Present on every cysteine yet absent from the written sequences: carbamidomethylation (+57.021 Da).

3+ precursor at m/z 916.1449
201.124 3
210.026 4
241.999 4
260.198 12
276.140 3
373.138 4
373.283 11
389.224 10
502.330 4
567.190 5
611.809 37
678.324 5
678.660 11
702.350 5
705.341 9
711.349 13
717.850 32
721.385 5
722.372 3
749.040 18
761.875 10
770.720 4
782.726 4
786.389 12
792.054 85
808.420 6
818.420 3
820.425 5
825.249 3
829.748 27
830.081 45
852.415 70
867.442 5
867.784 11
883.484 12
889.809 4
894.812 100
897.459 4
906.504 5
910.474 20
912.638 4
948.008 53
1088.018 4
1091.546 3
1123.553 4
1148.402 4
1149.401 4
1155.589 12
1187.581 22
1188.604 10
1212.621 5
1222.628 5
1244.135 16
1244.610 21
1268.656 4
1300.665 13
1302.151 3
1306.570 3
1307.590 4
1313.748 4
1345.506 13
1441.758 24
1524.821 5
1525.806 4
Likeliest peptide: VHAIRCDVRDPDM[Oxidation]VHNTVLELIK - 0.85
Error: +2.7 ppm; Bonds covered: 8 of 22; Organism: Mus musculus; Stretches of unproven order: V1-D7, V8-R9, P11-D12, M13-L19
Fragment annotation: 260.198: y(2) +IK, 373.283: y(3) +L, 502.330: y(4) +E, 1524.821: y(13), 820.425: y(14)²⁺ +D, 948.008: y(16)²⁺ +VR, 852.415: b(7), 1222.628: b(10) +VRD, 611.809: b(10)²⁺, 717.850: b(12)²⁺ +PD, 1187.581: b(20)²⁺, 1244.135: b(21)²⁺ +L, 1300.665: b(22)²⁺ +I, 894.812: prec-CH4SO³⁺, 910.474: prec-NH3³⁺

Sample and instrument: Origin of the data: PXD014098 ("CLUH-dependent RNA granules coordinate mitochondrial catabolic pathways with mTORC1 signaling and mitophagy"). Organism of origin: Mus musculus. Recorded for this sample: material: primary hepatocytes; genotype: liver-specific Cluh knockout. Proteins were subjected to digestion with trypsin. Peptides were fragmented with HCD and the spectra were recorded on Q Exactive.